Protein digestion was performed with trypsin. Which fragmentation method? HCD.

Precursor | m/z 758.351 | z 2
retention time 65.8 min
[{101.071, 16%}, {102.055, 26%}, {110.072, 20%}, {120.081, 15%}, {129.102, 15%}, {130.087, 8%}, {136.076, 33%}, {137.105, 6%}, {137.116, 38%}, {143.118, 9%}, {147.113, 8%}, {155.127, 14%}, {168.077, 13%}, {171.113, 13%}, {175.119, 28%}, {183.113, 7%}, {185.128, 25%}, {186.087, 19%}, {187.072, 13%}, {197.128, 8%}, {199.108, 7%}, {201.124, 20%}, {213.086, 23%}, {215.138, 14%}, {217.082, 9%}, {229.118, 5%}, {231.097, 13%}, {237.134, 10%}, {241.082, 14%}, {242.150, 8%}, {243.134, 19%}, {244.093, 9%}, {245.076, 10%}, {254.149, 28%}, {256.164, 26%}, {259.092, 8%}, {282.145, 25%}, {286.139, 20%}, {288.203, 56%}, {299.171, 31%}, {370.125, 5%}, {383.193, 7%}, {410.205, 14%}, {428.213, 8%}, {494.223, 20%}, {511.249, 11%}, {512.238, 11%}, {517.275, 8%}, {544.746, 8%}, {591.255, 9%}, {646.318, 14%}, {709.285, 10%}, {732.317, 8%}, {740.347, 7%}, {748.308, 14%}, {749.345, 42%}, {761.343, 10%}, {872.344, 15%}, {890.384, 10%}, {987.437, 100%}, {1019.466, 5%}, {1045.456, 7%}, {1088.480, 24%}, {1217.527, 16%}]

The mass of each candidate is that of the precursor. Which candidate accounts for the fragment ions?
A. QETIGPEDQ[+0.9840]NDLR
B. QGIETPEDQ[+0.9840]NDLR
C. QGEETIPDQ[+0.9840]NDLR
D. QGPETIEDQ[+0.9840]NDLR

B.

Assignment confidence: 90%
Could also be: QGIETPEDQN[+0.9840]DLR, probability 5%
Fragment assignments (first sequence): 175.12 -> y1; 288.20 -> y2; 517.28 -> y4; 646.32 -> y5; 761.34 -> y6; 890.38 -> y7; 987.44 -> y8; 494.22 -> y8(2+); 1088.48 -> y9; 544.75 -> y9(2+); 1217.53 -> y10; 186.09 -> b2; 299.17 -> b3; 428.21 -> b4; 168.08 -> b2-H2O; 282.15 -> b3-NH3; 410.21 -> b4-H2O; 511.25 -> b5-H2O; 512.24 -> b5-NH3; 101.07 -> a1; 749.35 -> precursor-H2O(2+); 143.12 -> int(GI-CO); 171.11 -> int(GI); 199.11 -> int(TP); 201.12 -> int(DL-CO); 213.09 -> int(ET-H2O); 215.14 -> int(IE-CO); 217.08 -> int(ED-CO); 229.12 -> int(DL); 231.10 -> int(ET); 243.13 -> int(IE); 244.09 -> int(Q[+0.9840]N); 245.08 -> int(ED); 102.06 -> immonium E